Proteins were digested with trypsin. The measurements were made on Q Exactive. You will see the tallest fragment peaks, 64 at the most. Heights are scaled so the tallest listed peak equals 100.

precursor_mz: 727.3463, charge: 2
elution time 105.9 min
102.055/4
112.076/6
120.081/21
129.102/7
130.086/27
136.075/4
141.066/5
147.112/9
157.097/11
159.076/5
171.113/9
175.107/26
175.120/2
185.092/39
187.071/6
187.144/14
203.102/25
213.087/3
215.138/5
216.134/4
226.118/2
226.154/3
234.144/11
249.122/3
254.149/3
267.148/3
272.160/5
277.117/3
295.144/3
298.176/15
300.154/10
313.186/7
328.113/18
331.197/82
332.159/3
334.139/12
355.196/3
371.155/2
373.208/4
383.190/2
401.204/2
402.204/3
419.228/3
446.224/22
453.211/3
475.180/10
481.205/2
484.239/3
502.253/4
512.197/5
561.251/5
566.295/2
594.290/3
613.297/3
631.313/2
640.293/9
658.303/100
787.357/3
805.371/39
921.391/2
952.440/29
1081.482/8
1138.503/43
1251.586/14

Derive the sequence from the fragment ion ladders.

A neutral mass of 1452.678 Da follows from the precursor at m/z 727.3463 with charge 2+.

The y series is read from the C-terminus and starts from water plus a proton (19.018):
y1 147.112: +128.094 = K
y2 234.144: +87.032 = S
y3 331.197: +97.053 = P
y4 446.224: +115.027 = D
y5 561.251: +115.027 = D
y6 658.303: +97.052 = P
y7 805.371: +147.068 = F
y8 952.440: +147.069 = F
y9 1081.482: +129.042 = E
y10 1138.503: +57.021 = G
y11 1251.586: +113.083 = L/I
What remains between the final y ion and the whole peptide (MH+)? 202.10 = a gap consistent with T + T

b ladder from the N-terminus, baseline proton = 1.007:
b2 203.102: +202.095 = a gap (could be A + M, or T + T, in either order)
b4 373.208: +170.106 = a gap (could be A + V, or G + L/I, in either order)
b5 502.253: +129.045 = E

Combined: (202.095 Da)LGEFFPDDPSK. These steps give only the mass of each gap. Read L as L or I.

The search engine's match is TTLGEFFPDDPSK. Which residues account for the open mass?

TT accounts for the 202.095 gap (calc. 202.095).
Total: 1452.677 Da calculated, 1452.678 Da from the precursor.

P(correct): 99%
Annotated peaks: immonium E 102.055; immonium F 120.081; y1-H2O 129.102; y1-NH3 130.086; y1 147.112; int GE-CO 159.076; int LG 171.113; a2 175.107; b2-H2O 185.092; int GE 187.071; int TL-CO 187.144; b2 203.102; int PD 213.087; int TL 215.138; y2-H2O 216.134; y2 234.144; int EF-CO 249.122; int TLG-H2O 254.149; int FF-CO 267.148; int TLG 272.160; int EF 277.117; int FF 295.144; b3-H2O 298.176; int LGE 300.154; y3-H2O 313.186; int PDD 328.113; y3 331.197; int GEF 334.139; b4-H2O 355.196; b4 373.208; int TLGE 401.204; y4 446.224; int FPDD 475.180; int GEFF 481.205; b5-H2O 484.239; b5 502.253; int PDDPS 512.197; y5 561.251; b6-H2O 631.313; y6-H2O 640.293; y6 658.303; y7-H2O 787.357; y7 805.371; y8 952.440; y9 1081.482; y10 1138.503; y11 1251.586